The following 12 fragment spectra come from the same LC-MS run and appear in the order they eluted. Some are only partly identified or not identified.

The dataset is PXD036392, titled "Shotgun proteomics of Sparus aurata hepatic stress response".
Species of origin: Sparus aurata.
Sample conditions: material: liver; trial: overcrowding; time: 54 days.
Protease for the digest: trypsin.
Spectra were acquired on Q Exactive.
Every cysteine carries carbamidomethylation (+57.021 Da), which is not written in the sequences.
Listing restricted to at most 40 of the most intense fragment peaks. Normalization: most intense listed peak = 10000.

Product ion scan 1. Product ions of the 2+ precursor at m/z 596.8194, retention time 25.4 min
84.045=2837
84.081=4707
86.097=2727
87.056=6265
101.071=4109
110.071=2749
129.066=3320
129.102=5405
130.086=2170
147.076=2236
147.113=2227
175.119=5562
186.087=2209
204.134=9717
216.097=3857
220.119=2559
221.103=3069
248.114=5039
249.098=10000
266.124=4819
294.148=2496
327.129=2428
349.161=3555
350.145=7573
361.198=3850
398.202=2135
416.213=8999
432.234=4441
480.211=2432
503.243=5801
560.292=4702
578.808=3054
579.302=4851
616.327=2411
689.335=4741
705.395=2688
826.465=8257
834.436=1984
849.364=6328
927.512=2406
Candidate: QHTPILSPDGK 0.99
Modifications: none; Chemical formula: C52H85N15O17; Precursor error: -0.5 ppm; Explained intensity: 57%; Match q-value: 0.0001; Species: Sparus aurata
Fragment matches:
84.045=2837 = Q-NH3 immonium
84.081=4707 = K-NH3 immonium
86.097=2727 = L/I immonium
87.056=6265 = none
101.071=4109 = a(1)
110.071=2749 = H immonium
129.066=3320 = none
129.102=5405 = y(1)-H2O
130.086=2170 = y(1)-NH3
147.076=2236 = none
147.113=2227 = y(1)
175.119=5562 = none
186.087=2209 = none
204.134=9717 = y(2)
216.097=3857 = none
220.119=2559 = none
221.103=3069 = none
248.114=5039 = b(2)-H2O
249.098=10000 = b(2)-NH3
266.124=4819 = b(2)
294.148=2496 = none
327.129=2428 = none
349.161=3555 = b(3)-H2O
350.145=7573 = b(3)-NH3
361.198=3850 = none
398.202=2135 = y(4)-H2O
416.213=8999 = y(4)
432.234=4441 = none
480.211=2432 = none
503.243=5801 = y(5)
560.292=4702 = none
578.808=3054 = none
579.302=4851 = none
616.327=2411 = y(6)
689.335=4741 = none
705.395=2688 = none
826.465=8257 = y(8)
834.436=1984 = none
849.364=6328 = none
927.512=2406 = y(9)
Likely interfering peptide: TNQCEQAWR (2+, m/z 596.76): 175.119 -> y(1) | 216.097 -> b(2) | 361.198 -> y(2) | 432.234 -> y(3) | 560.292 -> y(4) | 689.335 -> y(5) | 849.364 -> y(6)

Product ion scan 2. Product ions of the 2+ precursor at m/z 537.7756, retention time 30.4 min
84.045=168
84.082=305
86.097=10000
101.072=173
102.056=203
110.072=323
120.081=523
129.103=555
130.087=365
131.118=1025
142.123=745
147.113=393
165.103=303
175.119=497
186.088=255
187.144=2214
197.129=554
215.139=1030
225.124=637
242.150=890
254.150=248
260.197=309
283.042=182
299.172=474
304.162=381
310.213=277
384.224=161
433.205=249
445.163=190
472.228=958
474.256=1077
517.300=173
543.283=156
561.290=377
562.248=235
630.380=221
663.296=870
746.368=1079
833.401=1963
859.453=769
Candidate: IQGLTEEER 0.99
Modifications: none; Chemical formula: C44H75N13O18; Precursor error: +1.3 ppm; Explained intensity: 57%; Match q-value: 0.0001; Species: Sparus aurata
Fragment matches:
84.045=168 = E-H2O immonium
84.082=305 = none
86.097=10000 = L/I immonium
101.072=173 = Q immonium
102.056=203 = E immonium
110.072=323 = none
120.081=523 = none
129.103=555 = none
130.087=365 = none
131.118=1025 = none
142.123=745 = none
147.113=393 = none
165.103=303 = none
175.119=497 = y(1)
186.088=255 = internal QG
187.144=2214 = none
197.129=554 = none
215.139=1030 = none
225.124=637 = b(2)-NH3
242.150=890 = b(2)
254.150=248 = none
260.197=309 = none
283.042=182 = none
299.172=474 = b(3)
304.162=381 = y(2)
310.213=277 = none
384.224=161 = none
433.205=249 = y(3)
445.163=190 = none
472.228=958 = y(8)-H2O²⁺
474.256=1077 = none
517.300=173 = none
543.283=156 = none
561.290=377 = none
562.248=235 = y(4)
630.380=221 = none
663.296=870 = y(5)
746.368=1079 = none
833.401=1963 = y(7)
859.453=769 = none
Likely interfering peptide: ITIGQSPTEK (2+, m/z 537.30): 147.113 -> y(1) | 215.139 -> b(2) | 474.256 -> y(4) | 561.290 -> y(5) | 746.368 -> y(7) | 859.453 -> y(8)

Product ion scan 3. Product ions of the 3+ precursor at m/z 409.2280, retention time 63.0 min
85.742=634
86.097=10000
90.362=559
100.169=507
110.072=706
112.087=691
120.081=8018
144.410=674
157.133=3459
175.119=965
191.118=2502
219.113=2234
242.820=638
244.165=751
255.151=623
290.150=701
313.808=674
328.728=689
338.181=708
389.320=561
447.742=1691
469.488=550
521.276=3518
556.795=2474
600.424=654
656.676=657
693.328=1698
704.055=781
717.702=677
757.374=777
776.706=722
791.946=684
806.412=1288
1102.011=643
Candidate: LAFALSERYR 0.99
Modifications: none; Chemical formula: C56H88N16O15; Precursor error: +0.5 ppm; Explained intensity: 75%; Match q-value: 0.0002; Species: Sparus aurata
Fragment matches:
85.742=634 = none
86.097=10000 = L/I immonium
90.362=559 = none
100.169=507 = none
110.072=706 = none
112.087=691 = R-NH3 immonium
120.081=8018 = F immonium
144.410=674 = none
157.133=3459 = a(2)
175.119=965 = y(1)
191.118=2502 = internal AF-CO
219.113=2234 = internal AF
242.820=638 = none
244.165=751 = none
255.151=623 = none
290.150=701 = internal AFA
313.808=674 = none
328.728=689 = none
338.181=708 = y(2)
389.320=561 = none
447.742=1691 = y(7)²⁺
469.488=550 = none
521.276=3518 = y(8)²⁺
556.795=2474 = y(9)²⁺
600.424=654 = none
656.676=657 = none
693.328=1698 = y(5)-NH3
704.055=781 = none
717.702=677 = none
757.374=777 = none
776.706=722 = none
791.946=684 = none
806.412=1288 = y(6)-NH3
1102.011=643 = none

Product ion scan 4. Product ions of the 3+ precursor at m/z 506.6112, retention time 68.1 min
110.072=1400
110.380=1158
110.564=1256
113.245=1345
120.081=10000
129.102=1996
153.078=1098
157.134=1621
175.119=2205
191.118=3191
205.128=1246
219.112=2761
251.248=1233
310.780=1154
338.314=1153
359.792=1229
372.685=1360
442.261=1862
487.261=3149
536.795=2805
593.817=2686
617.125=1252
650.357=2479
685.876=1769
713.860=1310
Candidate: FALNVAGQSLDARR 0.90
Modifications: none; Chemical formula: C65H108N22O20; Precursor error: +0.5 ppm; Explained intensity: 59%; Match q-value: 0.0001; Species: Sparus aurata
Fragment matches:
110.072=1400 = none
110.380=1158 = none
110.564=1256 = none
113.245=1345 = none
120.081=10000 = F immonium
129.102=1996 = none
153.078=1098 = none
157.134=1621 = none
175.119=2205 = y(1)
191.118=3191 = a(2)
205.128=1246 = none
219.112=2761 = b(2)
251.248=1233 = none
310.780=1154 = none
338.314=1153 = none
359.792=1229 = none
372.685=1360 = none
442.261=1862 = none
487.261=3149 = y(9)²⁺
536.795=2805 = y(10)²⁺
593.817=2686 = y(11)²⁺
617.125=1252 = none
650.357=2479 = y(12)²⁺
685.876=1769 = y(13)²⁺
713.860=1310 = none

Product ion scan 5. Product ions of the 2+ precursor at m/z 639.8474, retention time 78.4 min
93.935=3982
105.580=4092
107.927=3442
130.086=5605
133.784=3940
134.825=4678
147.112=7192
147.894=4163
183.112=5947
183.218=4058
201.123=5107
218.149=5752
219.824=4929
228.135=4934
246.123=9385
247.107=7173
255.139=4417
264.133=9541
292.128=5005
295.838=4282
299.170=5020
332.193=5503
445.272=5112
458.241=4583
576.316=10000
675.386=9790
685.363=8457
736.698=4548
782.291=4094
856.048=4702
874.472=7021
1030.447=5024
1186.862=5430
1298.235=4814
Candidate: QYIAQVMLNAK 0.99
Modifications: none; Chemical formula: C57H95N15O16S; Precursor error: +0.0 ppm; Explained intensity: 51%; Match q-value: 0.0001; Species: Sparus aurata
Fragment matches:
93.935=3982 = none
105.580=4092 = none
107.927=3442 = none
130.086=5605 = y(1)-NH3
133.784=3940 = none
134.825=4678 = none
147.112=7192 = y(1)
147.894=4163 = none
183.112=5947 = none
183.218=4058 = none
201.123=5107 = y(2)-NH3
218.149=5752 = y(2)
219.824=4929 = none
228.135=4934 = internal QV
246.123=9385 = none
247.107=7173 = none
255.139=4417 = none
264.133=9541 = a(2)
292.128=5005 = b(2)
295.838=4282 = none
299.170=5020 = internal AQV
332.193=5503 = y(3)
445.272=5112 = y(4)
458.241=4583 = b(4)-H2O
576.316=10000 = y(5)
675.386=9790 = y(6)
685.363=8457 = b(6)-H2O
736.698=4548 = none
782.291=4094 = none
856.048=4702 = none
874.472=7021 = y(8)
1030.447=5024 = none
1186.862=5430 = none
1298.235=4814 = none

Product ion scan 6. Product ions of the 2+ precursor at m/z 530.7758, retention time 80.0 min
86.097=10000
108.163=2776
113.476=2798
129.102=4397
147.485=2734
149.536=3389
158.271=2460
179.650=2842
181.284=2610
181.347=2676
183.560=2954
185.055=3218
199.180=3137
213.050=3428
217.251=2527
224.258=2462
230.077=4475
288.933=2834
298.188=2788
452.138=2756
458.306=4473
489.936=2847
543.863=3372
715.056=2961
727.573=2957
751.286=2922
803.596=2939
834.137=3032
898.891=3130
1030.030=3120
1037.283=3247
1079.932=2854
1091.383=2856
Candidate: DNEMLVLAR 0.90
Modifications: none; Chemical formula: C44H77N13O15S; Precursor error: -1.2 ppm; Explained intensity: 21%; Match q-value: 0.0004; Species: Sparus aurata
Fragment matches:
86.097=10000 = L/I immonium
108.163=2776 = none
113.476=2798 = none
129.102=4397 = none
147.485=2734 = none
149.536=3389 = none
158.271=2460 = none
179.650=2842 = none
181.284=2610 = none
181.347=2676 = none
183.560=2954 = none
185.055=3218 = none
199.180=3137 = none
213.050=3428 = b(2)-NH3
217.251=2527 = none
224.258=2462 = none
230.077=4475 = b(2)
288.933=2834 = none
298.188=2788 = none
452.138=2756 = none
458.306=4473 = y(4)
489.936=2847 = none
543.863=3372 = none
715.056=2961 = none
727.573=2957 = none
751.286=2922 = none
803.596=2939 = none
834.137=3032 = none
898.891=3130 = none
1030.030=3120 = none
1037.283=3247 = none
1079.932=2854 = none
1091.383=2856 = none

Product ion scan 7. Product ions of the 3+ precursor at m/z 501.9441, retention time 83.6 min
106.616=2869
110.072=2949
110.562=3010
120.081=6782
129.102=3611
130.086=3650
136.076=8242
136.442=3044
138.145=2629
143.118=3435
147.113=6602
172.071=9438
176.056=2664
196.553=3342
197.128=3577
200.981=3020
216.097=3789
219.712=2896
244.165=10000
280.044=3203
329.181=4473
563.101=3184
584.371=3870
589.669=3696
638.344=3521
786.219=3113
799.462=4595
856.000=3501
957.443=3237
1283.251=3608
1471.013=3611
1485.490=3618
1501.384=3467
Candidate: GNVYTGISQIQVPK 0.90
Modifications: none; Chemical formula: C67H110N18O21; Precursor error: +0.8 ppm; Explained intensity: 40%; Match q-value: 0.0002; Species: Sparus aurata
Fragment matches:
106.616=2869 = none
110.072=2949 = none
110.562=3010 = none
120.081=6782 = none
129.102=3611 = y(1)-H2O
130.086=3650 = y(1)-NH3
136.076=8242 = Y immonium
136.442=3044 = none
138.145=2629 = none
143.118=3435 = none
147.113=6602 = y(1)
172.071=9438 = b(2)
176.056=2664 = none
196.553=3342 = none
197.128=3577 = none
200.981=3020 = none
216.097=3789 = none
219.712=2896 = none
244.165=10000 = y(2)
280.044=3203 = none
329.181=4473 = internal ISQ
563.101=3184 = none
584.371=3870 = y(5)
589.669=3696 = none
638.344=3521 = none
786.219=3113 = none
799.462=4595 = y(7)
856.000=3501 = none
957.443=3237 = none
1283.251=3608 = none
1471.013=3611 = none
1485.490=3618 = none
1501.384=3467 = none

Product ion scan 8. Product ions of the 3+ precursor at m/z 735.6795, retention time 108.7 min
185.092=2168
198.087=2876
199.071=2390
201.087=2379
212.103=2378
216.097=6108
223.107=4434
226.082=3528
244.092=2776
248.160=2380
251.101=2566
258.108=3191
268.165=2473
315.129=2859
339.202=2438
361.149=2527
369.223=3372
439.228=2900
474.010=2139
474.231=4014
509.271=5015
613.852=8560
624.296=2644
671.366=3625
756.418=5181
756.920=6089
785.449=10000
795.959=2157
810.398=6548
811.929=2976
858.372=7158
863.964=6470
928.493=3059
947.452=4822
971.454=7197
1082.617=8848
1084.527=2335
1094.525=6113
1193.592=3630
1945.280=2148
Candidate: YSQNEAATFVFHSVDFSQK 0.90
Modifications: none; Chemical formula: C100H141N25O32; Precursor error: -0.4 ppm; Explained intensity: 27%; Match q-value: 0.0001; Species: Sparus aurata
Fragment matches:
185.092=2168 = none
198.087=2876 = none
199.071=2390 = none
201.087=2379 = none
212.103=2378 = none
216.097=6108 = none
223.107=4434 = a(2)
226.082=3528 = none
244.092=2776 = none
248.160=2380 = none
251.101=2566 = b(2)
258.108=3191 = none
268.165=2473 = none
315.129=2859 = internal NEA
339.202=2438 = none
361.149=2527 = b(3)-H2O
369.223=3372 = none
439.228=2900 = none
474.010=2139 = none
474.231=4014 = y(8)²⁺
509.271=5015 = y(4)
613.852=8560 = none
624.296=2644 = y(5)
671.366=3625 = none
756.418=5181 = none
756.920=6089 = none
785.449=10000 = none
795.959=2157 = none
810.398=6548 = y(7)
811.929=2976 = none
858.372=7158 = none
863.964=6470 = none
928.493=3059 = none
947.452=4822 = y(8)
971.454=7197 = none
1082.617=8848 = none
1084.527=2335 = none
1094.525=6113 = y(9)
1193.592=3630 = y(10)
1945.280=2148 = none

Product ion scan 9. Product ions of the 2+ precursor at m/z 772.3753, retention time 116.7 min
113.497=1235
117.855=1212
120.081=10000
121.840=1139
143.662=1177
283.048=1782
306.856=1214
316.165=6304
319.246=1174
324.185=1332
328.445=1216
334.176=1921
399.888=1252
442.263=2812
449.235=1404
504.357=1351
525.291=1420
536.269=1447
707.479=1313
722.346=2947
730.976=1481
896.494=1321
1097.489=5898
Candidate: VSFLPYDWSTNSK 0.90
Modifications: none; Chemical formula: C72H102N16O22; Precursor error: +0.4 ppm; Explained intensity: 57%; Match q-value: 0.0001; Species: Sparus aurata
Fragment matches:
113.497=1235 = none
117.855=1212 = none
120.081=10000 = F immonium
121.840=1139 = none
143.662=1177 = none
283.048=1782 = none
306.856=1214 = none
316.165=6304 = b(3)-H2O
319.246=1174 = none
324.185=1332 = none
328.445=1216 = none
334.176=1921 = b(3)
399.888=1252 = none
442.263=2812 = none
449.235=1404 = y(4)
504.357=1351 = none
525.291=1420 = none
536.269=1447 = y(5)
707.479=1313 = none
722.346=2947 = y(6)
730.976=1481 = none
896.494=1321 = none
1097.489=5898 = y(9)

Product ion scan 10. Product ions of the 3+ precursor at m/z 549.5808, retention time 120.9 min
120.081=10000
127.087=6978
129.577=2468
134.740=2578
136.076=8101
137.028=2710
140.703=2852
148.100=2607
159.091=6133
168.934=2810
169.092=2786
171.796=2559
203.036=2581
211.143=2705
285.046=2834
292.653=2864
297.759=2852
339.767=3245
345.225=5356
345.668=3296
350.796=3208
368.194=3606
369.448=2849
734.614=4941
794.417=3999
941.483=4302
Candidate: AMDSDWFGQTYLGR 0.60 or something unlisted 0.40
Fragment matches:
120.081=10000 = F immonium
127.087=6978 = none
129.577=2468 = none
134.740=2578 = none
136.076=8101 = Y immonium
137.028=2710 = none
140.703=2852 = none
148.100=2607 = none
159.091=6133 = W immonium
168.934=2810 = none
169.092=2786 = none
171.796=2559 = none
203.036=2581 = none
211.143=2705 = none
285.046=2834 = none
292.653=2864 = none
297.759=2852 = none
339.767=3245 = none
345.225=5356 = y(3)
345.668=3296 = none
350.796=3208 = none
368.194=3606 = none
369.448=2849 = none
734.614=4941 = none
794.417=3999 = y(7)
941.483=4302 = y(8)

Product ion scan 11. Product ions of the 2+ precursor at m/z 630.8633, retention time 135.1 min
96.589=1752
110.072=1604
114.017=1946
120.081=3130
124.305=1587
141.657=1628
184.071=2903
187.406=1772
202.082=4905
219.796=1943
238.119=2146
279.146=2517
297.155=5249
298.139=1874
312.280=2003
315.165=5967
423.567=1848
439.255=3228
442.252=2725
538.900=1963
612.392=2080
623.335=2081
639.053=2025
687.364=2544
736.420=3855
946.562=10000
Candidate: SLNCRLKTLR 0.60 or something unlisted 0.40
Fragment matches:
96.589=1752 = none
110.072=1604 = none
114.017=1946 = none
120.081=3130 = none
124.305=1587 = none
141.657=1628 = none
184.071=2903 = none
187.406=1772 = none
202.082=4905 = none
219.796=1943 = none
238.119=2146 = none
279.146=2517 = none
297.155=5249 = b(3)-H2O
298.139=1874 = b(3)-NH3
312.280=2003 = none
315.165=5967 = b(3)
423.567=1848 = none
439.255=3228 = none
442.252=2725 = none
538.900=1963 = none
612.392=2080 = none
623.335=2081 = none
639.053=2025 = none
687.364=2544 = none
736.420=3855 = none
946.562=10000 = y(7)

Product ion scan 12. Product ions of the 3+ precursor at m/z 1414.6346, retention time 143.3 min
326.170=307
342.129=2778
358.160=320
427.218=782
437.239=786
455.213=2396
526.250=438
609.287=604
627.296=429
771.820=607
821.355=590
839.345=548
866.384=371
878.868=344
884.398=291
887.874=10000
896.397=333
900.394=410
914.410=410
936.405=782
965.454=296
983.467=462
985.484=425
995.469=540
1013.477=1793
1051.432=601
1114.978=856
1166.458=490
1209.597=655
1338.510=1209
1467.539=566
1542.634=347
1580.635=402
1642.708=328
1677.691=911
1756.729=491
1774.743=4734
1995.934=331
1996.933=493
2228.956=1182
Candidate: LGLGIDDDDVPVEEATSTSVPDEIPPLEGDDDASRMEEVD 0.90
Modifications: none; Chemical formula: C176H277N43O76S; Precursor error: -0.8 ppm; Explained intensity: 89%; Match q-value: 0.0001
Fragment matches:
326.170=307 = internal PVE
342.129=2778 = internal PDE
358.160=320 = internal VEE
427.218=782 = none
437.239=786 = internal EIPP
455.213=2396 = internal PVEE
526.250=438 = internal PVEEA
609.287=604 = internal PPLEGD
627.296=429 = internal PVEEAT
771.820=607 = none
821.355=590 = none
839.345=548 = y(15)²⁺
866.384=371 = none
878.868=344 = y(16)-H2O²⁺
884.398=291 = none
887.874=10000 = y(16)²⁺
896.397=333 = b(9)-H2O
900.394=410 = none
914.410=410 = b(9)
936.405=782 = y(8)
965.454=296 = none
983.467=462 = none
985.484=425 = a(10)
995.469=540 = b(10)-H2O
1013.477=1793 = b(10)
1051.432=601 = y(9)
1114.978=856 = y(20)²⁺
1166.458=490 = y(10)
1209.597=655 = b(12)
1338.510=1209 = y(12)
1467.539=566 = y(13)
1542.634=347 = none
1580.635=402 = y(14)
1642.708=328 = none
1677.691=911 = y(15)
1756.729=491 = y(16)-H2O
1774.743=4734 = y(16)
1995.934=331 = b(20)-H2O
1996.933=493 = b(20)-H2O M+1
2228.956=1182 = y(20)